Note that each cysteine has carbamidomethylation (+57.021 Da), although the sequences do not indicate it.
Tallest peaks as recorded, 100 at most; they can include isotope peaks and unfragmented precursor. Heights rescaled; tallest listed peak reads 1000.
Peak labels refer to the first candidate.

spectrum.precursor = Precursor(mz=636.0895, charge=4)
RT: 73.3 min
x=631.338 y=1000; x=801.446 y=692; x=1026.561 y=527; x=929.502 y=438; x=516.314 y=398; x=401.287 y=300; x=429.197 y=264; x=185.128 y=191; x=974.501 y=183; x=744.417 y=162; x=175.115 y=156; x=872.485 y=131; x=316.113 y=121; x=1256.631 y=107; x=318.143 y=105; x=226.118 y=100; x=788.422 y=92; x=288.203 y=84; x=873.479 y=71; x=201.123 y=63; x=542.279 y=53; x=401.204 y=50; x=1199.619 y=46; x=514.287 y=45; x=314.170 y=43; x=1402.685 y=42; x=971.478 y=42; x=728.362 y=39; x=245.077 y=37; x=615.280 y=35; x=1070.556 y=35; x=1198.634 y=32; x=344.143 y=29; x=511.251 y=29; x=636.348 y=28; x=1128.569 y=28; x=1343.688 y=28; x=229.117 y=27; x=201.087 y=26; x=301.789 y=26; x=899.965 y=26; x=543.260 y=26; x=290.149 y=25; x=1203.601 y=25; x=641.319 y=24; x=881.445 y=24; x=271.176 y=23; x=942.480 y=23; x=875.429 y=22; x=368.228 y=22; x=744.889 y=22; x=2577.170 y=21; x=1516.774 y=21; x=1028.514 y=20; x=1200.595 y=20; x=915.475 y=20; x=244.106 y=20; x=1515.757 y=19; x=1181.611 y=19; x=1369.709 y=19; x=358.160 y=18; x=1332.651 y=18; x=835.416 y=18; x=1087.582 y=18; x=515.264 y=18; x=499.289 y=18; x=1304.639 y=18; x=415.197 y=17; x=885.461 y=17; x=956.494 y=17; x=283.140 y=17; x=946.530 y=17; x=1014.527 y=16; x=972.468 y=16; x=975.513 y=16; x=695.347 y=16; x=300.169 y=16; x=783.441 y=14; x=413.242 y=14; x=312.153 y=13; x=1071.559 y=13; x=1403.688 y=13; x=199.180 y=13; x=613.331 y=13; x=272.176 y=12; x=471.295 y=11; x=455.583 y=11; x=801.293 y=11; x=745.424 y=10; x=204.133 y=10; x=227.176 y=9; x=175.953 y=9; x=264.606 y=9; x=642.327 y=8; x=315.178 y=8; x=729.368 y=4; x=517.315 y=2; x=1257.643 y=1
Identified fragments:
631.34  y5+
801.45  y7+
1026.56  y10+
929.50  y9+
516.31  y4+
401.29  y3+
429.20  b4+
185.13  b2+
744.42  y6+
872.49  y8+
316.11  int(AED)
318.14  int(PGY)
226.12  int(PGA)
288.20  y2+
201.12  int(DI-CO)
542.28  b5+
401.20  a4+
514.29  a5+
314.17  b3+
971.48  b8+
728.36  b6+
245.08  int(ED)
1198.63  b10+
344.14  int(LDD)
511.25  int(PGAGLD)
1343.69  y13+
229.12  int(DI)
201.09  int(AE)
271.18  y2-NH3+
1515.76  b13+
1181.61  b10-NH3+
358.16  int(EDI)
499.29  y4-NH3+
415.20  int(DIW)
283.14  int(PGAG)
300.17  int(IW)
783.44  y7-H2O+
199.18  int(IL-CO)
613.33  y5-H2O+
272.18  int(IW-CO)
471.30  int(KDKV)
745.42  y6+ iso1
227.18  int(IL)
315.18  int(WK)
729.37  b6+ iso1
517.32  y4+ iso1
First choice: IAEDIWKDKVPGYPGAGLDDILR
Reliability: 0.99
Modifications: none
Chemical formula: C116H181N29O35
Share of listed intensity explained: 77%
Backbone bonds with an ion: 16 of 22
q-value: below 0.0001
From protein: C-CAP/cofactor C-like domain-containing protein (SMACR_03695, A0A8S9A1S2)
Protein positions: 355-377
Protein's organism: Sordaria macrospora
Observed mass: 2540.329 Da
Order not fixed by the main ion series: I1-A2, K7-D8, K9-V10, P11-Y13, L22-R23

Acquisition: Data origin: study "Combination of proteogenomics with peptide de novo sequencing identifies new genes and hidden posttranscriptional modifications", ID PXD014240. The specimen is from Sordaria macrospora. Sample conditions: strain: R19027 (wild type); genotype: wild type; genome: PRJNA391581; material: mycelium; time: 7 days; medium: BMM liquid medium; method: trypsin digestion, pH 8. The sample was digested using trypsin.